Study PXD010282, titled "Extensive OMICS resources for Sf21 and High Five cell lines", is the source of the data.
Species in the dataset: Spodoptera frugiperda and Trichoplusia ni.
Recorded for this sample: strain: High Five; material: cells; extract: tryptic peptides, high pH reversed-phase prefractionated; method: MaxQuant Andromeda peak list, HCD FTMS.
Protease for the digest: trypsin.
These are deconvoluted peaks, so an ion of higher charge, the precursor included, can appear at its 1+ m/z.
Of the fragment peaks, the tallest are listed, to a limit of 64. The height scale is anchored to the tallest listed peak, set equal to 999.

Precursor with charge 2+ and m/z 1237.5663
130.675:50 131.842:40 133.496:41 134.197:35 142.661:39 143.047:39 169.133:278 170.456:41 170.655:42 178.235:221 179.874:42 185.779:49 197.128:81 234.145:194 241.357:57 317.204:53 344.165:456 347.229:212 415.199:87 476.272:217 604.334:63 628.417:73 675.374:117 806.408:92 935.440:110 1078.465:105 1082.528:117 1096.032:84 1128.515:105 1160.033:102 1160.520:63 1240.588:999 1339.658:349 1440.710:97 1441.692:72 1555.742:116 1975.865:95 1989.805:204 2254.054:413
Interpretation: GVPVM[+15.9949]ASNM[+15.9949]DTVGTFEMAQELSK (99%)
Modified residues: oxidation on M5 and oxidation on M9; Explained intensity: 63%; From protein: GMP reductase (LOC113494314, A0A7E5VJD3); Location: 47-69; Organism: Trichoplusia ni; Neutral mass: 2473.118 Da; Stretches of unproven order: G1-M9, G13-T14, S22-K23
What each peak is:
- 169.133: internal VP-28
- 197.128: internal VP
- 234.145: y2
- 344.165: internal PVM[+15.9949]
- 347.229: y3
- 415.199: internal PVM[+15.9949]A
- 476.272: y4
- 604.334: y5
- 675.374: y6
- 806.408: y7
- 935.440: y8
- 1082.528: y9
- 1240.588: y11
- 1339.658: y12
- 1440.710: y13
- 1555.742: y14